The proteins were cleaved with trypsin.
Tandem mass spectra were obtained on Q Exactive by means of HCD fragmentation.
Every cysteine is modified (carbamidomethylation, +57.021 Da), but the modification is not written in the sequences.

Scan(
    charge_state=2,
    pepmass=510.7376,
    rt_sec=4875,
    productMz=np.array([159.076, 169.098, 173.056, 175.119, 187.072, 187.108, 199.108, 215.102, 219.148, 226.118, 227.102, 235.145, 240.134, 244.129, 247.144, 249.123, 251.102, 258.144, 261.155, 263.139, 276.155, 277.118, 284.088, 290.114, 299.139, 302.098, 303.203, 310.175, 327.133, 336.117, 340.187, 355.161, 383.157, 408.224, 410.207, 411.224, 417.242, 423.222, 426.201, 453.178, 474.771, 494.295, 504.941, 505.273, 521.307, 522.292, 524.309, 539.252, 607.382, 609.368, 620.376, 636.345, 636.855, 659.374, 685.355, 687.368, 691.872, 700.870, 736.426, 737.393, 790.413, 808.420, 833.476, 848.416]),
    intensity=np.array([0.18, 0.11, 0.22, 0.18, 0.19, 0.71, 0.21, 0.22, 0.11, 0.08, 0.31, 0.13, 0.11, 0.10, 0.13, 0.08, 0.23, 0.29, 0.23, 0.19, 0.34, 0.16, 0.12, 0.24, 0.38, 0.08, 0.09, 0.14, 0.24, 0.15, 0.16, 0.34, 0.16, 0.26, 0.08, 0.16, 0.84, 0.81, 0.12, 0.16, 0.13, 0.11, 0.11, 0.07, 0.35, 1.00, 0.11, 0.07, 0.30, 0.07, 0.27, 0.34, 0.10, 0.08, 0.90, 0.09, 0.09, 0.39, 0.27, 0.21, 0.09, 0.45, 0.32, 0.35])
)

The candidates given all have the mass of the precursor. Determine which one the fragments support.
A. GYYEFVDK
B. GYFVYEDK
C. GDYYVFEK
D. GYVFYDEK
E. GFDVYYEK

C
Matching the b and y ions to the spectrum gives 0 for A, 0 for B, 7 for C, 1 for D and 1 for E.

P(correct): 0.99
Peak labels:
* 276.155 = y(2)
* 423.222 = y(3)
* 522.292 = y(4)
* 685.355 = y(5)
* 848.416 = y(6)
* 173.056 = b(2)
* 336.117 = b(3)
* 258.144 = y(2)-H2O
* 410.207 = YVF internal
* 426.201 = YYV internal
* 539.252 = YVFE internal